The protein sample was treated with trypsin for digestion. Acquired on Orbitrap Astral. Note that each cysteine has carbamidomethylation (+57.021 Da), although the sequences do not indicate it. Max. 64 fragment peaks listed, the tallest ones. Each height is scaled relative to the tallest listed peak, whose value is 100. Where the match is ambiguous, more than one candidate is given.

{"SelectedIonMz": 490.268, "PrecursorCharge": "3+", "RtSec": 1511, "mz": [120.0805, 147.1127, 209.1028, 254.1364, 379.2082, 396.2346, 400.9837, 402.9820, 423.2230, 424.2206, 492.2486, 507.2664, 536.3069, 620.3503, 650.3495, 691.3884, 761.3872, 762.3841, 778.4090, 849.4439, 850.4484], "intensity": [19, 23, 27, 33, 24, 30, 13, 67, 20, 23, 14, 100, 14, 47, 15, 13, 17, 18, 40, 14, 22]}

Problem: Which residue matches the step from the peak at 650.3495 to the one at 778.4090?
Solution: A gap of 128.0595 fits glutamine (Q), residue mass 128.0586.

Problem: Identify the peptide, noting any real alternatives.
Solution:
- HAIGQLAQNLFEK - 0.99

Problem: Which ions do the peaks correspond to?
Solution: y1 at 147.1127, y3 at 423.2230, y4 at 536.3069, y5 at 650.3495, y6 at 778.4090, y7 at 849.4439, b2 at 209.1028, b4 at 379.2082, b5 at 507.2664, b5++ at 254.1364, b6 at 620.3503, b7 at 691.3884, y6-NH3 at 761.3872, F immonium at 120.0805

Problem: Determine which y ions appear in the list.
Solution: y1, y3, y4, y5, y6 and y7.

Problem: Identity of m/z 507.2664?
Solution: You are looking at b5 at m/z 507.2664, which corresponds to the first 5 residues (HAIGQ), charge 1+.

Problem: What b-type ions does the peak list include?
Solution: b2, b4, b5, b6 and b7.